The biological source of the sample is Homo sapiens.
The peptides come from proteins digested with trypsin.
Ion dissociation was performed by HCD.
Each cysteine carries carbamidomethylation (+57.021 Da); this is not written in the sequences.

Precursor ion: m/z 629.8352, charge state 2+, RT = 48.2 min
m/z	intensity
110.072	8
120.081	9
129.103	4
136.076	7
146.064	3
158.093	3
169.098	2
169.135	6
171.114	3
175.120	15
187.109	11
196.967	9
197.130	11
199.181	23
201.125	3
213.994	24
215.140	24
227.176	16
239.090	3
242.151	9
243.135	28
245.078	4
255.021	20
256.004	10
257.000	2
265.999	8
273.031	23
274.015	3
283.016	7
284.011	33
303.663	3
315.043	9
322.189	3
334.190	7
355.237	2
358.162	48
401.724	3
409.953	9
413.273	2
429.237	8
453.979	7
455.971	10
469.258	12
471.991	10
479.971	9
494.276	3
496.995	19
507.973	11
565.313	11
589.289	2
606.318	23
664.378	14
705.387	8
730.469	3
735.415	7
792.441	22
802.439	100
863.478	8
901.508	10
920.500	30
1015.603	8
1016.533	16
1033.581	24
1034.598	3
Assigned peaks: 110.072 imm H; 120.081 imm F; 158.093 y(1)-NH3; 175.120 y(1); 215.140 a(2); 243.135 b(2); 322.189 y(2); 334.190 internal PVH; 358.162 b(3); 401.724 y(6)²⁺; 469.258 y(3); 589.289 y(4)-NH3; 606.318 y(4); 705.387 y(5); 802.439 y(6); 901.508 y(7); 1016.533 y(8)
Leading candidate: LEDVPVHFFR
Posterior probability: 99%
Mods: none | Formula: C60H87N15O15 | Precursor error: +4.2 ppm | Bond coverage: 8 of 9 | Protein match: FERM domain-containing protein 1 (FRMD1, Q8N878) | Organism: Homo sapiens